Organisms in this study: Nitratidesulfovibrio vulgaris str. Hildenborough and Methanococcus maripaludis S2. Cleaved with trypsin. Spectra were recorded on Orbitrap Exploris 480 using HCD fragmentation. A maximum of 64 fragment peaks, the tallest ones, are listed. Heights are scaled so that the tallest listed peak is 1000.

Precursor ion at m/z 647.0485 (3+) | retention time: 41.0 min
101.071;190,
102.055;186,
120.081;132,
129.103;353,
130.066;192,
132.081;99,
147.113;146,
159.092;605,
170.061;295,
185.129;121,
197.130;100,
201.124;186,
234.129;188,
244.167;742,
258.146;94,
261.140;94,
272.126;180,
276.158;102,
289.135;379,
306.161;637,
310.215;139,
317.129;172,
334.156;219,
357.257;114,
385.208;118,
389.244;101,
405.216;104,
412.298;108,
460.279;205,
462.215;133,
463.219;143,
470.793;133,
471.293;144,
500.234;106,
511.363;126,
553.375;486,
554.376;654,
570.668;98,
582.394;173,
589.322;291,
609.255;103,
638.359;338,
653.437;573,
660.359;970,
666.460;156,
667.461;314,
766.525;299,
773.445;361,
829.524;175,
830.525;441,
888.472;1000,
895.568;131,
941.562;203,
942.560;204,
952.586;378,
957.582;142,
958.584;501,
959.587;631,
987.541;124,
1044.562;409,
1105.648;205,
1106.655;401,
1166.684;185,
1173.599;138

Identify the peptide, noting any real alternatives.
VKALVAALEGVDIAEAIEK
ID confidence: firm

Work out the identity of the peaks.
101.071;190 ?,
102.055;186 imm. E,
120.081;132 ?,
129.103;353 y1-H2O,
130.066;192 ?,
132.081;99 ?,
147.113;146 y1,
159.092;605 ?,
170.061;295 ?,
185.129;121 ?,
197.130;100 ?,
201.124;186 ?,
234.129;188 ?,
244.167;742 ?,
258.146;94 y2-H2O,
261.140;94 ?,
272.126;180 internal-GVD,
276.158;102 y2,
289.135;379 ?,
306.161;637 ?,
310.215;139 ?,
317.129;172 ?,
334.156;219 ?,
357.257;114 ?,
385.208;118 internal-AALE,
389.244;101 y3,
405.216;104 ?,
412.298;108 b4,
460.279;205 y4,
462.215;133 ?,
463.219;143 ?,
470.793;133 ?,
471.293;144 ?,
500.234;106 ?,
511.363;126 b5,
553.375;486 ?,
554.376;654 ?,
570.668;98 ?,
582.394;173 b6,
589.322;291 y5,
609.255;103 ?,
638.359;338 ?,
653.437;573 b7,
660.359;970 y6,
666.460;156 ?,
667.461;314 ?,
766.525;299 b8,
773.445;361 y7,
829.524;175 ?,
830.525;441 ?,
888.472;1000 y8,
895.568;131 b9,
941.562;203 ?,
942.560;204 ?,
952.586;378 b10,
957.582;142 ?,
958.584;501 ?,
959.587;631 ?,
987.541;124 y9,
1044.562;409 y10,
1105.648;205 ?,
1106.655;401 ?,
1166.684;185 b12,
1173.599;138 y11